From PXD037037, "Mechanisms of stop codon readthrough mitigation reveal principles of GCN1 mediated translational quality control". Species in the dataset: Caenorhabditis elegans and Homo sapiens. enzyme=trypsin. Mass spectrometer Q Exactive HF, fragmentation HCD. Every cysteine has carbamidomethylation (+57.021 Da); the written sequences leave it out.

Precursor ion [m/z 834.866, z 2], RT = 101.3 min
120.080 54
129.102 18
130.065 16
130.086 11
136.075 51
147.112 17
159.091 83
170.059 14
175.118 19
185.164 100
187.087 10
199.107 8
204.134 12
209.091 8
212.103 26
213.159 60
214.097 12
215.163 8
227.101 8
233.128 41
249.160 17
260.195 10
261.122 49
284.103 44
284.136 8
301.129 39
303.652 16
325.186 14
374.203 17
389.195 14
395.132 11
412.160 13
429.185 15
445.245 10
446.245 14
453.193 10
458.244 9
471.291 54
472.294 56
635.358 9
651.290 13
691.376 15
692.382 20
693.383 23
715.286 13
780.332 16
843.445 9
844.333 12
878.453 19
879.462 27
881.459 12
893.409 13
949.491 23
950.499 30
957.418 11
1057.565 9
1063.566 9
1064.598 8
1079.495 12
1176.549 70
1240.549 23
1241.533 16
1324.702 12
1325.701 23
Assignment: WNQPWLEFDM(ox)MR [about even, 50%] or WNQPWLEFDMM(ox)R [about even, 45%]
Too few site-determining ions to place the modification firmly.
Organism: Homo sapiens
Explained peaks for the leading candidate: 120.080 (imm. F), 159.091 (imm. W), 175.118 (y1), 284.103 (b2-NH3), 301.129 (b2), 389.195 (y3-CH4SO), 412.160 (b3-NH3), 429.185 (b3), 453.193 (y3), 651.290 (y5-CH4SO), 715.286 (y5), 780.332 (y6-CH4SO), 844.333 (y6), 957.418 (y7), 1079.495 (y8-CH4SO), 1176.549 (y9-CH4SO), 1240.549 (y9)